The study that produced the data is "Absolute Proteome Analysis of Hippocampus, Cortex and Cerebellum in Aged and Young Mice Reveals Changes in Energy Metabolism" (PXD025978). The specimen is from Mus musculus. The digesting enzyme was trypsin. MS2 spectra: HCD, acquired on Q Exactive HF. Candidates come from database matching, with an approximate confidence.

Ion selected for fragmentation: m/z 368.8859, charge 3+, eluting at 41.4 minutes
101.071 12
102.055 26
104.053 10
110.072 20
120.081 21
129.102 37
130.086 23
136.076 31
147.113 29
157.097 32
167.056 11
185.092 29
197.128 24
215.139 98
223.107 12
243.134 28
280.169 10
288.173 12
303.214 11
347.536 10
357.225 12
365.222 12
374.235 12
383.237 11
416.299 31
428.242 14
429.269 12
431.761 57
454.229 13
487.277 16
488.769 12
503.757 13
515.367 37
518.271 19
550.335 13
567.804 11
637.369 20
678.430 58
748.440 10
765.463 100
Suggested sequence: LEPSYVIRK, 0.99
PTMs: none; Molecular formula: C51H85N13O14; Theoretical neutral mass: 1103.6339 Da; Error: +1.8 ppm; Bonds covered: 7 of 8; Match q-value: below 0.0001; Protein's organism: Mus musculus; Observed mass: 1103.636 Da; Order not shown by the fragments: L1-E2
Peak annotations:
765.463: y6
215.139: a2
678.430: y5
431.761: y7^2+
129.102: y1-H2O
515.367: y4
157.097: internal PS-CO
136.076: immonium Y
416.299: y3
147.113: y1
185.092: internal PS
243.134: b2
102.055: immonium E
130.086: y1-NH3
487.277: y8-H2O^2+
383.237: y6^2+
303.214: y2
748.440: y6-NH3